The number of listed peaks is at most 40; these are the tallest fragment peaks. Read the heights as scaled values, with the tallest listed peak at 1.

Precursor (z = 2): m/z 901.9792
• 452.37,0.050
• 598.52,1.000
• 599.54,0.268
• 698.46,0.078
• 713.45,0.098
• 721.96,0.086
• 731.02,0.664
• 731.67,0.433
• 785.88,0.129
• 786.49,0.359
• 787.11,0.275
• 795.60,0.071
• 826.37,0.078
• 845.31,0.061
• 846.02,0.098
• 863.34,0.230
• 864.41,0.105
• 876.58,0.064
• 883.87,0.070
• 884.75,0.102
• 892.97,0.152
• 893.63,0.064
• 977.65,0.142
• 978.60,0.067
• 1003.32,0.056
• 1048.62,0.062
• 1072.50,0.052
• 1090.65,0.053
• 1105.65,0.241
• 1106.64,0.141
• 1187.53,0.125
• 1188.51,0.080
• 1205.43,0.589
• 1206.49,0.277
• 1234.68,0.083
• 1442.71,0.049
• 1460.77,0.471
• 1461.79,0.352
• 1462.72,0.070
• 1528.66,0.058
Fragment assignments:
m/z 598.52: y5+
m/z 713.45: y6+ +D
m/z 876.58: y7+ +Y
m/z 977.65: y8+ +T
m/z 1048.62: y9+ +A
m/z 1105.65: y10+ +G
m/z 1234.68: y11+ +E
m/z 1460.77: y13+ +PE
m/z 731.02: y13++
m/z 845.31: y15++ +TQ
m/z 698.46: b6+
m/z 826.37: b8+ +GA
m/z 1090.65: b10+ +TY
m/z 1205.43: b11+ +D
m/z 1528.66: b14+ +PLL
m/z 1442.71: y13-H2O+
m/z 721.96: y13-H2O++
m/z 785.88: y14-H2O++
m/z 1072.50: b10-H2O+
m/z 1187.53: b11-H2O+
m/z 892.97: p-H2O++
m/z 599.54: y5+ isotope
m/z 978.60: y8+ isotope
m/z 1106.64: y10+ isotope
m/z 1206.49: b11+ isotope
m/z 1461.79: y13+ isotope
Top hit: ITQPEEGATYDPLLKK
Match confidence: firm
Modified residues: none | Elemental formula: C81H131N19O27 | Theoretical neutral mass: 1801.9462 Da | Share of listed intensity explained: 73% | Neutral mass: 1801.944 Da | Residues whose order the peaks leave open: T2-Q3, P4-E5, P12-L14

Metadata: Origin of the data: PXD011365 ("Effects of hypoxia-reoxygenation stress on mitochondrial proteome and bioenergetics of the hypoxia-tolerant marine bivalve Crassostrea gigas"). The biological material was derived from Magallana gigas. Experimental condition: material: gill mitochondria. The sample was digested using trypsin. Precursor fragmentation: CID. Fragment m/z values are accurate only to about 0.5.